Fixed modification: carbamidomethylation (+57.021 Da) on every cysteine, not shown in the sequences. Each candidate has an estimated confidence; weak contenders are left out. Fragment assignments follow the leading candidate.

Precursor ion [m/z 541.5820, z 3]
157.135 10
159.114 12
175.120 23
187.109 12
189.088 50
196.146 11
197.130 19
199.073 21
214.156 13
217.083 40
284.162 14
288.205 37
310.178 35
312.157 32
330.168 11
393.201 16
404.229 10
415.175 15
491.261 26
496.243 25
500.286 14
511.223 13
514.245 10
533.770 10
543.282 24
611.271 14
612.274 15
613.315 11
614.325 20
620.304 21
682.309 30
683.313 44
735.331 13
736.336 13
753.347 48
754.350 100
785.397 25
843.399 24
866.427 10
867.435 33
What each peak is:
y1 +R: 175.120
y3 +TQ: 404.229
y4 +S: 491.261
y5 +E: 620.304
y6 +D: 735.331
b3 +SW[Trp->Kynurenin]H: 415.175
b4 +V: 514.245
b5 +V: 613.315
Best hit: SW[Trp->Kynurenin]HVVM[Oxidation]QDESTQR - 0.40

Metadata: The material is from Bombyx mori. The sample: material: whole animal; time: egg, freshly laid (white); stage: egg. Protein digestion was performed with trypsin. The peptide ions were fragmented by HCD; the mass spectrometer was Orbitrap Exploris 480.